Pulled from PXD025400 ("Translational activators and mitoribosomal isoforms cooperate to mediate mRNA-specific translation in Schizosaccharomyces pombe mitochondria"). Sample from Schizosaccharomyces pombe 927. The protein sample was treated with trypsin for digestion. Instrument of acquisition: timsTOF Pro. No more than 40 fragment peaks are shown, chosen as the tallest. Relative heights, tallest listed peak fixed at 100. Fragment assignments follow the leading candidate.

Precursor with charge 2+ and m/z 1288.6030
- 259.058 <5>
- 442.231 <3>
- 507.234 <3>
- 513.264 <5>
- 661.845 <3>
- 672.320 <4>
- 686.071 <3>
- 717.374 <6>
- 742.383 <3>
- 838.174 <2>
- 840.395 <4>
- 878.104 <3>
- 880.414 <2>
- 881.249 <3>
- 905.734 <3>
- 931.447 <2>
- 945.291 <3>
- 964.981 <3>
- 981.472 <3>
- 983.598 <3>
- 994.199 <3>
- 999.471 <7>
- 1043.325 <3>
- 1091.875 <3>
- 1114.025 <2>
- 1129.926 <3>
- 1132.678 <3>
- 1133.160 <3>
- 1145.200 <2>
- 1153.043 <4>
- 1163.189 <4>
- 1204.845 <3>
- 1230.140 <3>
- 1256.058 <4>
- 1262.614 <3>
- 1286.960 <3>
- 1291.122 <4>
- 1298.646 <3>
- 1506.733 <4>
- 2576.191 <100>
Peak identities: 507.23 y4; 717.37 y6; 442.23 b5; 513.26 b6; 742.38 b9; 999.47 b12; 981.47 b12-H2O; 2576.19 precursor
Possible identities:
- ATTPAASAADAAAPGDYEDLPLSNMR | 60%
Precursor neutral mass: 2575.191 Da